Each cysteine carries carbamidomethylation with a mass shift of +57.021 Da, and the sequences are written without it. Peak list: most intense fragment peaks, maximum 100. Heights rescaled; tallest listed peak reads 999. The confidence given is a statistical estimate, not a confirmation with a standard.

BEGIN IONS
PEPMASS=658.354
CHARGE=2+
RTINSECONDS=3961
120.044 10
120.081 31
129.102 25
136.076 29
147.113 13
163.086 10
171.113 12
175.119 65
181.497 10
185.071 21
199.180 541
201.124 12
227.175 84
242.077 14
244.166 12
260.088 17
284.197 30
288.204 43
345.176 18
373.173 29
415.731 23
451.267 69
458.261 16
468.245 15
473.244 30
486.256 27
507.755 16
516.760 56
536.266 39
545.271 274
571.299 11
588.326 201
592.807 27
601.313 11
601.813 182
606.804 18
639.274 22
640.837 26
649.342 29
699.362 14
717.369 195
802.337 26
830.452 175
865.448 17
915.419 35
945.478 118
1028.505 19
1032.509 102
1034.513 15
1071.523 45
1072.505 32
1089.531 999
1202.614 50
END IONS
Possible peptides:
1) LIGSDIEHYIR (near certain)
Modifications: none
Backbone bonds with an ion: 10 of 10
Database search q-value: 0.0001
From protein: NAD(P)H-quinone oxidoreductase subunit M, chloroplastic (KIW84_052564, A0A9D5AC36)
Protein positions: 165-175
Identified fragments:
136.076	Imm-Y
171.113	int. IG
175.119	y1
199.180	a2
227.175	b2
242.077	int. GSD-H2O
260.088	int. GSD
284.197	b3
288.204	y2
373.173	int. IGSD
415.731	y6++
451.267	y3
458.261	a5
468.245	b5-H2O
473.244	y7++
486.256	b5
507.755	y8-H2O++
516.760	y8++
536.266	y9-H2O++
545.271	y9++
571.299	b10++
588.326	y4
592.807	y10-H2O++
601.813	y10++
699.362	y5-H2O
717.369	y5
830.452	y6
865.448	b8
945.478	y7
1028.505	b9
1032.509	y8
1071.523	y9-H2O
1072.505	y9-NH3
1089.531	y9
1202.614	y10

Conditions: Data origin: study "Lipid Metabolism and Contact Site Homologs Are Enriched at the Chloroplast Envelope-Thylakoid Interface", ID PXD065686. The sample analysed here came from Lathyrus oleraceus. The sample: material: chloroplast membrane fraction; extract: sucrose gradient membrane fraction, in-gel tryptic digest. Digestion protease: trypsin. Acquisition instrument: Orbitrap Eclipse.